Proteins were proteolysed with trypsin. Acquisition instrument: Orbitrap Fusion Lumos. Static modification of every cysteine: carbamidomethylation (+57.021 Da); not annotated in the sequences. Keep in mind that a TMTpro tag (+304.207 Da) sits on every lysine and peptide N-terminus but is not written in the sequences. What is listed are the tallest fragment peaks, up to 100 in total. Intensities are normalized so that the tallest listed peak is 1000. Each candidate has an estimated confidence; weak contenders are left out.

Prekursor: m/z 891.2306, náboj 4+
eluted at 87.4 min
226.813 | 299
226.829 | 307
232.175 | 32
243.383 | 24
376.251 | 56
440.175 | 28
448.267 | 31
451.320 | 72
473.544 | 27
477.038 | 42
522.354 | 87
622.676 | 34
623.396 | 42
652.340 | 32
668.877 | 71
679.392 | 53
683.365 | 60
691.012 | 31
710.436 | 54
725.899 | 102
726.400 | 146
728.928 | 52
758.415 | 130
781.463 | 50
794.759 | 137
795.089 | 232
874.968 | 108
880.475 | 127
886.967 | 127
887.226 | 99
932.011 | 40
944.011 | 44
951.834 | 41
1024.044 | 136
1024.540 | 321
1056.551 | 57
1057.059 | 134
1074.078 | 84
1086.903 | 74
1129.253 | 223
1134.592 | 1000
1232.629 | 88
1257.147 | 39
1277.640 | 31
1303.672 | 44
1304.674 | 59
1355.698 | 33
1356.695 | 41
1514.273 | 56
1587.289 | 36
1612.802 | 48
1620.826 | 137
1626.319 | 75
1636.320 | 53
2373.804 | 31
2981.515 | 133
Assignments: 376.251: b1 | 451.320: y1 | 522.354: y2 | 623.396: y3 | 652.340: y11²⁺ | 668.877: b10²⁺ | 683.365: b4 | 710.436: y4 | 725.899: b11²⁺ | 726.400: b11²⁺+i | 758.415: y13²⁺ | 781.463: y5 | 794.759: y21³⁺ | 795.089: y21³⁺+i | 886.967: prec-NH3⁴⁺ | 887.226: prec-NH3⁴⁺+i | 1024.044: b17²⁺ | 1024.540: b17²⁺+i | 1056.551: y19²⁺ | 1057.059: y19²⁺+i | 1232.629: y10 | 1303.672: y11 | 1304.674: y11+i
Proposed peptides:
  AGYSLVVADRNPEAIADVIAAGAETASTAK and a sodium ion in place of a proton (+21.982 Da), position not fixed by the fragments (tentative, 40%)
  anything else (tentative, 60%)